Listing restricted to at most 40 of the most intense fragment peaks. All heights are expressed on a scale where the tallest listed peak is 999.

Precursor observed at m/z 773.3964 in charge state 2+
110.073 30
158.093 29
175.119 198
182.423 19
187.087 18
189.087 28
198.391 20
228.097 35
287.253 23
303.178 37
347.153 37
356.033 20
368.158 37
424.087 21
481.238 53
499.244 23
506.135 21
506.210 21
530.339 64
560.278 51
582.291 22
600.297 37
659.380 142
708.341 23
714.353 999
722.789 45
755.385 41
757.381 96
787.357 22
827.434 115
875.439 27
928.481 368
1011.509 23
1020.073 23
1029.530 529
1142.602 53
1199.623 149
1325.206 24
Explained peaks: y1 = 175.12; y2 = 303.18; y6 = 714.35; y7 = 827.43; y8 = 928.48; y9 = 1029.53; y10 = 1142.60; y11 = 1199.62; b2 = 189.09; b4 = 347.15; y1-NH3 = 158.09; y9-H2O = 1011.51; b3-H2O = 228.10; b6-H2O = 499.24; b7-H2O = 600.30
Best hit: STGTGLTTLPANEQR - 99%
Formula: C63H108N20O25 | Monoisotopic mass: 1544.7794 Da | Intensity explained: 75% | Cleavages seen: 9 of 14 | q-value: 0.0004 | Protein: Arginine N-succinyltransferase subunit beta (aruG, P80358) | Measured neutral mass: 1544.778 Da

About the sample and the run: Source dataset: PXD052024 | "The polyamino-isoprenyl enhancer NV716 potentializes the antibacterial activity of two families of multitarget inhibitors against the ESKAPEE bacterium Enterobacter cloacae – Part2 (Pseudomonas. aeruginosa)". Organism of origin: Pseudomonas aeruginosa BWHPSA046. Sample conditions: strain: PAO1; material: total cell lysate; extract: streptavidin enrichment of desthiobiotin-clicked proteins. Enzymatic digestion was performed using trypsin. The instrument used was Q Exactive Plus. Peaks come from MaxQuant's processed lists, in which most multiply charged fragments are given as 1+.